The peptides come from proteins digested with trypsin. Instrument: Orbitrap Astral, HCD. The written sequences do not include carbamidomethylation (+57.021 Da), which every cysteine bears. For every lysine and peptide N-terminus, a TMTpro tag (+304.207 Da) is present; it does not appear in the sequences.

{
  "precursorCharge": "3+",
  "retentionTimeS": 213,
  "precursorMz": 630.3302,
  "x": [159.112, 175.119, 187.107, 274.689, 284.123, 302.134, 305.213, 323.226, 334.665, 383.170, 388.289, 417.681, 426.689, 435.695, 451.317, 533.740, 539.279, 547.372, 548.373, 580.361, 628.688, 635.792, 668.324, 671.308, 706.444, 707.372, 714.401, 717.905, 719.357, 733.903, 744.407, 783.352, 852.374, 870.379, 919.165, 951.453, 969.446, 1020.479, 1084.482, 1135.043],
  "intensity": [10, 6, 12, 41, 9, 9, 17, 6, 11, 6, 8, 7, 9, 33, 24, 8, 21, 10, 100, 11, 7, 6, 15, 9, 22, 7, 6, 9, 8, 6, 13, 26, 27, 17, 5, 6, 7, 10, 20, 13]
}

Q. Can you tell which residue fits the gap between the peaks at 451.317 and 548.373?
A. The observed gap, 97.056, agrees with the residue mass of proline (P), 97.053.

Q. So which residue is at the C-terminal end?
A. K, that is, lysine.

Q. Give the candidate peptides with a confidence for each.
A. SM(ox)EDSVDVSAPK
Posterior probability: 99%

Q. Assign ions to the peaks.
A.
ion	m/z
y1+	451.317
y2+	548.373
y2++	274.689
y4+	706.444
b2+	539.279
b3+	668.324
b4+	783.352
b5+	870.379
b6+	969.446
b7+	1084.482
b5-H2O+	852.374
b6-H2O+	951.453
b7-CH4SO+	1020.479
int. SV-CO	159.112
int. SV	187.107
int. DSV-H2O	284.123
int. DSV	302.134
cleaved tag	305.213

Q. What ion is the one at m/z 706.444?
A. m/z 706.444 corresponds to y4+, i.e. the last 4 residues (SAPK), charge 1+.

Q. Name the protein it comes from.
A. Protein AHNAK2 (AHNAK2, Q8IVF2), residues 851 to 862.

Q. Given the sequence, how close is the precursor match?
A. The calculated m/z comes out at 630.3321, for an error of -3.0 ppm.

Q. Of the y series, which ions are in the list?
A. y1, y2 and y4.